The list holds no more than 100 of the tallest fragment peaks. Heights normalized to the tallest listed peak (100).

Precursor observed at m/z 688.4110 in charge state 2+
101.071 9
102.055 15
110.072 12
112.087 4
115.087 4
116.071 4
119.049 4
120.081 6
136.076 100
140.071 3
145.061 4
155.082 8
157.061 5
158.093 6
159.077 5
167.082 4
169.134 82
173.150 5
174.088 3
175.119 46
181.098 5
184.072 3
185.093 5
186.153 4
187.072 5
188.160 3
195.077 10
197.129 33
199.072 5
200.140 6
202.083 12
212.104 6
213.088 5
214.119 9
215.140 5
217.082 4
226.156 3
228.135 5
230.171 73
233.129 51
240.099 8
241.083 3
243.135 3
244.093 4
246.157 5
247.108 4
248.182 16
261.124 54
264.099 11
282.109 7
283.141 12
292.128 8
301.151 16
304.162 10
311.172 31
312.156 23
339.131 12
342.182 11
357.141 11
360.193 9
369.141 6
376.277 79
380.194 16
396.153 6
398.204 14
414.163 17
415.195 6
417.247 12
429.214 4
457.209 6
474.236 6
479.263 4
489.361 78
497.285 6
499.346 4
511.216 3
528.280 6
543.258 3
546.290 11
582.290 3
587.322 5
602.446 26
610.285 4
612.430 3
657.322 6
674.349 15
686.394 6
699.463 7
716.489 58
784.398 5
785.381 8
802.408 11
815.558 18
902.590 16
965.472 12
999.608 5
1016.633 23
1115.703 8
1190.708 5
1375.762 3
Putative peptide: YPVNSVNILK(+229.16) (99%)
PTMs: a TMT 6/10/11-plex tag on K10 | Molecular formula: C61[13C]4H107N14[15N]O17 | Theoretical neutral mass: 1374.8074 Da | Intensity explained: 63% | Backbone bonds with an ion: 8 of 9 | Protein: T-complex protein 1 subunit alpha (TCP1, P17987) | Position in protein: 190-199 | Protein's organism: Homo sapiens | Measured neutral mass: 1374.807 Da | Order not fixed by the main ion series: Y1-P2
Assignments:
y1	376.28
y2	489.36
y3	602.45
y4	716.49
y5	815.56
y6	902.59
y7	1016.63
y8	1115.70
b2	261.12
b3	360.19
b4	474.24
y4-NH3	699.46
y7-NH3	999.61
b3-H2O	342.18
b4-NH3	457.21
b5-H2O	543.26
a2	233.13
internal-PV-CO	169.13
internal-NS-CO	174.09
internal-NS-H2O	184.07
internal-PV	197.13
internal-NI-CO	200.14
internal-NS	202.08
internal-VN	214.12
internal-NI	228.14
internal-VNS-H2O	283.14
internal-VNS	301.15
internal-PVN	311.17
internal-PVNS	398.20
internal-NSVN	415.20
imm Y	136.08
tag ion	230.17

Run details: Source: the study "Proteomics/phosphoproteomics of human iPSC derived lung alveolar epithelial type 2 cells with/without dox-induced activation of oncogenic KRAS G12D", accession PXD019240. Sample species: Homo sapiens. The sample: strain: iPSC line with NKX2-1 GFP and SFTPC tdTomato reporters; material: iPSC-derived alveolar epithelial type 2 cells; genotype: doxycycline-inducible KRAS G12D in AAVS1; extract: whole proteome; tmt mix: doxycycline vs vehicle. Peptides were generated by digestion with trypsin. MS instrument: Q Exactive HF-X. Where isotope peaks gave a fragment's charge, it was converted to its singly charged m/z.